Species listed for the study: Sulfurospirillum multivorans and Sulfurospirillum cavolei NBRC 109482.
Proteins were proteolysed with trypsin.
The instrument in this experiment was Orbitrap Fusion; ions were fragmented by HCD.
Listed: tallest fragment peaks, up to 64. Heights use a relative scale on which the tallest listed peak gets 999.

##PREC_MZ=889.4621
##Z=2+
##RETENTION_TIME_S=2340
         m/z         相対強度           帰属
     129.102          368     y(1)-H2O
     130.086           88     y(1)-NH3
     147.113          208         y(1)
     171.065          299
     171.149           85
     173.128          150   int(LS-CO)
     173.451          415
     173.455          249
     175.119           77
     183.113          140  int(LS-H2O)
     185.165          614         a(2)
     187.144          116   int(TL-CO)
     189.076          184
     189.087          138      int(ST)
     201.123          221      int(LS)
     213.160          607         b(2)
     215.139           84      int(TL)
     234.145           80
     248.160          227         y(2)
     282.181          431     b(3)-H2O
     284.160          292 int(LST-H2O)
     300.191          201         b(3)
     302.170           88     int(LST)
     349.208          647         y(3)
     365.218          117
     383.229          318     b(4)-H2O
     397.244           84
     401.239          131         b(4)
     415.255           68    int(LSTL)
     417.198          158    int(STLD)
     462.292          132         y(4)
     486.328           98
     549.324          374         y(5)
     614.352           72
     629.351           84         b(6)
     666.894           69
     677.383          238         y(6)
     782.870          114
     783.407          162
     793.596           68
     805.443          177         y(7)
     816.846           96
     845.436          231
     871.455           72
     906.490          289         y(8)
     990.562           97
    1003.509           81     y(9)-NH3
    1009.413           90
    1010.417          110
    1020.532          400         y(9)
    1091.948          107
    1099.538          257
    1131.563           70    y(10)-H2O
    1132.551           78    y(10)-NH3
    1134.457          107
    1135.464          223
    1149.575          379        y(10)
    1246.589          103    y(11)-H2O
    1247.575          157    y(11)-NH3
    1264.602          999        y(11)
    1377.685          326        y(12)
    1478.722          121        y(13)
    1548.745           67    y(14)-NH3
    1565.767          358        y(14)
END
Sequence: VLSTLDENTQQSITTK 99%
Modified residues: none; Molecular formula: C74H128N20O30; Theoretical neutral mass: 1776.9105 Da; Error: -0.5 ppm; Intensity explained: 73%; Cleavages seen: 14 of 15; Protein: diguanylate cyclase (SMUL_0080, A0AA86E137); Protein positions: 526-541; Residues the ladder does not order: V1-L2